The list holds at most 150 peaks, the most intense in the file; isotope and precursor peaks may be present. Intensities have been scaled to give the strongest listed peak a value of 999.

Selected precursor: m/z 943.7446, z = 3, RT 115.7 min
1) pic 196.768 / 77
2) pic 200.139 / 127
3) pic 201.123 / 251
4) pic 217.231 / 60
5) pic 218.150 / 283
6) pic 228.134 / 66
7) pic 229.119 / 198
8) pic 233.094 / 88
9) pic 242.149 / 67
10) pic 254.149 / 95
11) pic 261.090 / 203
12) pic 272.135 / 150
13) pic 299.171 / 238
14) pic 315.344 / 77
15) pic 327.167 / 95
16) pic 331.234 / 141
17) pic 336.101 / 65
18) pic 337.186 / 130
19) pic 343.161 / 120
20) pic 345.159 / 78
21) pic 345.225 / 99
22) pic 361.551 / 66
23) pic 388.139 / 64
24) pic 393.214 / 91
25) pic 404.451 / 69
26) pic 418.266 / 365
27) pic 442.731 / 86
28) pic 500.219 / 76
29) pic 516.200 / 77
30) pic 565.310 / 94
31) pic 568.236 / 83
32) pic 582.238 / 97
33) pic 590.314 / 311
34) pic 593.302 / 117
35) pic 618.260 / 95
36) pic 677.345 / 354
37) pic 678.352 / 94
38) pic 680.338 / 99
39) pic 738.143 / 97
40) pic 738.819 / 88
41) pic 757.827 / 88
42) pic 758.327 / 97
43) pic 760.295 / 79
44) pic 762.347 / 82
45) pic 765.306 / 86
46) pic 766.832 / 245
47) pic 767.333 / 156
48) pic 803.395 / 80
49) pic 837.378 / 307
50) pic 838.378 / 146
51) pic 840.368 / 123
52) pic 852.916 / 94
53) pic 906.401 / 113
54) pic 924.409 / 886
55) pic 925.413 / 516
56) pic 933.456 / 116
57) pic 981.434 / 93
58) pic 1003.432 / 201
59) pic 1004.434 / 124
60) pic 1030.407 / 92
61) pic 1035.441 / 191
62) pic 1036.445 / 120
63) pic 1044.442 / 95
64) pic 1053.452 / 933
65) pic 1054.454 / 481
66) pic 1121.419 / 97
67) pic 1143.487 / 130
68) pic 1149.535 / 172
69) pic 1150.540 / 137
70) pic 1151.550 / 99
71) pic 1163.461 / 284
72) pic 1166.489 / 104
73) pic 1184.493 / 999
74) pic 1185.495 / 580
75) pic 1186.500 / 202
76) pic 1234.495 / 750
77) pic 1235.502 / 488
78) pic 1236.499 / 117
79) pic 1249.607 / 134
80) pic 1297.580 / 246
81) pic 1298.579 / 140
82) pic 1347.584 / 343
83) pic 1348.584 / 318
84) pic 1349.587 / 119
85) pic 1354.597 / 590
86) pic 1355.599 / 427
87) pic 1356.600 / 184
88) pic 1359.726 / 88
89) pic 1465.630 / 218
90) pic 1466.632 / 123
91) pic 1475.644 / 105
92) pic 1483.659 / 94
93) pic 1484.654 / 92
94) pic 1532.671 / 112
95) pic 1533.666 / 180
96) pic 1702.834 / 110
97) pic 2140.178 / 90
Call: LDNLHSC[+57.0215]YC[+57.0215]ALQGLMESC[+57.0215]SGDSLAK [99%]
Modified residues: carbamidomethylation on C7, carbamidomethylation on C9 and carbamidomethylation on C18; Formula: C115H185N33O42S4; Calculated monoisotopic mass: 2828.2238 Da; From protein: Aspartyl aminopeptidase (dnpep, A0A8C4I9X2); Neutral mass: 2828.212 Da
Annotation: 200.14 (y2-H2O), 201.12 (a2), 218.15 (y2), 228.13 (int NL), 229.12 (b2), 233.09 (int ME-CO), 242.15 (int LQ), 261.09 (int ME), 299.17 (int LQG), 331.23 (y3), 343.16 (b3), 345.16 (int C[+57.0215]AL), 418.27 (y4), 565.31 (a5), 582.24 (b9++), 590.31 (y6), 593.30 (b5), 677.35 (y7), 678.35 (y7 iso1), 680.34 (b6), 757.83 (b13-H2O++), 758.33 (b13-NH3++), 766.83 (b13++), 767.33 (b13++ iso1), 837.38 (y8), 838.38 (y8 iso1), 840.37 (b7), 906.40 (y9-H2O), 924.41 (y9), 925.41 (y9 iso1), 1003.43 (b8), 1004.43 (b8 iso1), 1035.44 (y10-H2O), 1036.45 (y10-H2O iso1), 1053.45 (y10), 1054.45 (y10 iso1), 1163.46 (b9), 1166.49 (y11-H2O), 1184.49 (y11), 1185.50 (y11 iso1), 1186.50 (y11 iso2), 1234.50 (b10), 1235.50 (b10 iso1), 1236.50 (b10 iso2), 1297.58 (y12), 1298.58 (y12 iso1), 1347.58 (b11), 1348.58 (b11 iso1), 1349.59 (b11 iso2), 1354.60 (y13), 1355.60 (y13 iso1), 1356.60 (y13 iso2), 1465.63 (y14-NH3), 1466.63 (y14-NH3 iso1), 1475.64 (b12), 1532.67 (b13), 1533.67 (b13 iso1)

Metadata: This one is from Dicentrarchus labrax. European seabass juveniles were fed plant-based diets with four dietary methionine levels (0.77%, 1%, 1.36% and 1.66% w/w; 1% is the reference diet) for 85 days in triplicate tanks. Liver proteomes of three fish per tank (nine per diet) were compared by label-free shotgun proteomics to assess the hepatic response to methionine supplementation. Sample conditions: material: liver; time: 85 days of feeding. Proteolysis was carried out with trypsin. Measurements were performed with Q Exactive as the instrument.